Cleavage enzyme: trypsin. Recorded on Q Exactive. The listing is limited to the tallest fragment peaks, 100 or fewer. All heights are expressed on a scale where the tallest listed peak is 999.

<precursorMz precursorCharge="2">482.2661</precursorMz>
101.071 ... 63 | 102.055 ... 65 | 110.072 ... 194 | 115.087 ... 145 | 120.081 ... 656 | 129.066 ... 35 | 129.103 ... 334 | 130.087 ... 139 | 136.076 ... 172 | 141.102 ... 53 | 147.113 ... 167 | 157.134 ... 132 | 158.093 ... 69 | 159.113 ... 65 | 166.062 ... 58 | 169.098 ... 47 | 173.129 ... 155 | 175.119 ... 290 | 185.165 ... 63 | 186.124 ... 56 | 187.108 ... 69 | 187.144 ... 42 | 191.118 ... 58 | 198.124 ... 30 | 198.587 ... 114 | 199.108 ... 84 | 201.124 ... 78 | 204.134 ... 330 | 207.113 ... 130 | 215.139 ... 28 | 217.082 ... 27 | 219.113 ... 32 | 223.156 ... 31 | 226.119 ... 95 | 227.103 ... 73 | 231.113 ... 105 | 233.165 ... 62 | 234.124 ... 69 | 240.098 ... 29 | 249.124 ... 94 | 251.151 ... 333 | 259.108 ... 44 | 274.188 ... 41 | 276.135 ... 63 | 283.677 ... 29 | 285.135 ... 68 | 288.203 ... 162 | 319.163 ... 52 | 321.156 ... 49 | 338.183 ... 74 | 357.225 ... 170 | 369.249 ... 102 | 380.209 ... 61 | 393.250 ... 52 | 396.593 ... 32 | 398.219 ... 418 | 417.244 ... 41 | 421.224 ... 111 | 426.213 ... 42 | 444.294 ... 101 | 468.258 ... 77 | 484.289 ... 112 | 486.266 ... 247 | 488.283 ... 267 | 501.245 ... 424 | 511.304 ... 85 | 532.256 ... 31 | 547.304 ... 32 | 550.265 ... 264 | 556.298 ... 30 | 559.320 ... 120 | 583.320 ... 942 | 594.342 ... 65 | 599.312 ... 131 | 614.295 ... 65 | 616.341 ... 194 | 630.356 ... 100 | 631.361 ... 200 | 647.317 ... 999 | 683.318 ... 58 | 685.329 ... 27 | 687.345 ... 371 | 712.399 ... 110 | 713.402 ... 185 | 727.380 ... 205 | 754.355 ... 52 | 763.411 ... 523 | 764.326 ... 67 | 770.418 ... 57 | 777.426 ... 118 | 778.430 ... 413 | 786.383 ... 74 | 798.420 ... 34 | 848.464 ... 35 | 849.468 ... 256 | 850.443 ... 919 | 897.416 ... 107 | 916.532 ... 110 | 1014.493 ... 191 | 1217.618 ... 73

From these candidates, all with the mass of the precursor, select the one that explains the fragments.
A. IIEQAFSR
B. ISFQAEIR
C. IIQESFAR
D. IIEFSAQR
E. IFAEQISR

B. Matches among the b and y ions: 2 for A, 8 for B, 2 for C, 2 for D and 2 for E.

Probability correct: 0.99
Ion assignments: 101.07 -> imm(Q), 102.06 -> imm(E), 120.08 -> imm(F), 158.09 -> y1-NH3, 173.13 -> a2, 175.12 -> y1, 201.12 -> b2, 288.20 -> y2, 417.24 -> y3, 488.28 -> y4, 599.31 -> y5-NH3, 616.34 -> y5, 763.41 -> y6, 850.44 -> y7
Likely co-fragmented peptide: LHFLTDAPEM[+15.9949]VR [z=3] - 251.15 -> b2, 274.19 -> y2, 398.22 -> b3, 421.22 -> y3, 511.30 -> b4, 550.27 -> y4, 647.32 -> y5, 727.38 -> b6, 798.42 -> b7